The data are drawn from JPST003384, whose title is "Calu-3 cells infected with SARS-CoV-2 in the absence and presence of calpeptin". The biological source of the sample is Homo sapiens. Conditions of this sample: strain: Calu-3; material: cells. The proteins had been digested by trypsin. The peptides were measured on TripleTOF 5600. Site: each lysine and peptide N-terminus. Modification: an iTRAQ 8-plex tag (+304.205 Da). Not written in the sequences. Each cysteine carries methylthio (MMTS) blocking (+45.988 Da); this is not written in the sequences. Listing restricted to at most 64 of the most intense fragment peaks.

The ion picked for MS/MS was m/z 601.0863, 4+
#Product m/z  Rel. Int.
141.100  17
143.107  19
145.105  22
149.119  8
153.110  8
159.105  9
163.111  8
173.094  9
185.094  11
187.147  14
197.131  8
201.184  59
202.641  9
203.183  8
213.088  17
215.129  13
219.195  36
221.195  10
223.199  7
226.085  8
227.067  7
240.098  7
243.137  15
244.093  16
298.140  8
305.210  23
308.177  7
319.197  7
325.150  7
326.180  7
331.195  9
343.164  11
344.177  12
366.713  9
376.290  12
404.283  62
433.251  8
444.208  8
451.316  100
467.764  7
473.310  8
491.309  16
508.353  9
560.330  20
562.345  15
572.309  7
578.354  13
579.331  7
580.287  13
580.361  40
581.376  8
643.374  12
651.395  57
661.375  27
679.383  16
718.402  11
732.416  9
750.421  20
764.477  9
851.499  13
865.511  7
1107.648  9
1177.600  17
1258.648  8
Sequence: VSSTATTQDVIETLAEK
Confidence: very high
Molecular formula: C89[13C]14H177N25[15N]2O37 | Calculated monoisotopic mass: 2400.3209 Da | Intensity explained: 51% | Protein: Afadin (AFDN, P55196) | Organism: Homo sapiens | Observed mass: 2400.316 Da | Residues whose order the peaks leave open: T6-Q8, D9-V10, I11-E12
Fragment assignments: 451.316 is y1 | 404.283 is b1 | 651.395 is y3 | 580.361 is y2 | 661.375 is y9^2 | 305.210 is cleaved tag | 560.330 is b3-H2O | 750.421 is b5 | 1177.600 is b9-H2O | 491.309 is b2 | 244.093 is internal QD | 679.383 is b4 | 562.345 is y2-H2O | 578.354 is b3 | 344.177 is internal IET | 376.290 is a1 | 732.416 is b5-H2O | 764.477 is y4 | 1107.648 is y7 | 444.208 is internal TQDV | 473.310 is b2-H2O | 865.511 is y5